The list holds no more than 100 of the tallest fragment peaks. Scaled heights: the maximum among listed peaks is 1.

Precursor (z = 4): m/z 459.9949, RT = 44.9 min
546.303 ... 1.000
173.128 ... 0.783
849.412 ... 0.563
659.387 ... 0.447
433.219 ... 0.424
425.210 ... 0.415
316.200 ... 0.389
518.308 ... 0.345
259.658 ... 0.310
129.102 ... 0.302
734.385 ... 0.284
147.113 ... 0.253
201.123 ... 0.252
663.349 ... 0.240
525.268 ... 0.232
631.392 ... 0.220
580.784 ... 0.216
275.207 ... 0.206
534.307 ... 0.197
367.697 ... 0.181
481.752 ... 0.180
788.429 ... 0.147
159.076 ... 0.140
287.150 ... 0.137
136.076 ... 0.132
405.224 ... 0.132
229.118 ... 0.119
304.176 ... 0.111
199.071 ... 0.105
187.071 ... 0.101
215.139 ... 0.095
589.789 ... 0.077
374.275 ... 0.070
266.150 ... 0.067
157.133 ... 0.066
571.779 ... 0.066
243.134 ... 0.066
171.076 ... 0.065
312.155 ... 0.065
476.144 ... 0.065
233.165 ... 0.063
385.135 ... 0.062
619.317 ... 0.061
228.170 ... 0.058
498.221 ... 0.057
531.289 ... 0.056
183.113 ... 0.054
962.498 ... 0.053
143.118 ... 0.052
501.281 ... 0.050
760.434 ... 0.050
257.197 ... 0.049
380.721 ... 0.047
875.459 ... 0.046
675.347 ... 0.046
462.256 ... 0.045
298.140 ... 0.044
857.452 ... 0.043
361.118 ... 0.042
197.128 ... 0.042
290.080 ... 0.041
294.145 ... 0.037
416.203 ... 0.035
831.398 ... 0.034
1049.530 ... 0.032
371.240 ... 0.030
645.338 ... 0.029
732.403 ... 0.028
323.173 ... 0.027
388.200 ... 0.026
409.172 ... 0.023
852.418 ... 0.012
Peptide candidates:
- FRELLESLDAEC[+57.0215]VKK	high, 99%
Mods: carbamidomethylation on C12 | Calculated monoisotopic mass: 1835.9451 Da | Mass error: +2.9 ppm | Explained intensity: 81% | Cleavages seen: 13 of 14 | Observed mass: 1835.950 Da | Order not fixed by the main ion series: F1-R2
Fragment annotation:
546.303	b4
173.128	int(SL-CO)
849.412	y7
659.387	b5
433.219	b3
425.210	y7++
518.308	a4
129.102	y1-H2O
734.385	y6
147.113	y1
201.123	int(SL)
663.349	y5
525.268	y9++
631.392	a5
580.784	y10-H2O++
275.207	y2
534.307	y4
367.697	y6++
481.752	y8++
788.429	b6
159.076	int(DA-CO)
287.150	b2-NH3
405.224	a3
229.118	int(LD)
304.176	b2
187.071	int(DA)
215.139	int(EL-CO)
589.789	y10++
374.275	y3
243.134	int(EL)
476.144	int(DAEC[+57.0215])
228.170	int(VK)
183.113	int(SL-H2O)
962.498	y8
760.434	a6
257.197	y2-H2O
875.459	b7
857.452	b7-H2O
361.118	int(AEC[+57.0215])
290.080	int(EC[+57.0215])
416.203	y7-H2O++
831.398	y7-H2O
1049.530	y9
645.338	y5-H2O
323.173	y5-H2O++
388.200	int(C[+57.0215]VK)

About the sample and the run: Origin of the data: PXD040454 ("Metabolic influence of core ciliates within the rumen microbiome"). Sample source (organism): Capra hircus. Recorded for this sample: material: rumen fluid. Proteolysis: trypsin. Acquired on Q Exactive HF.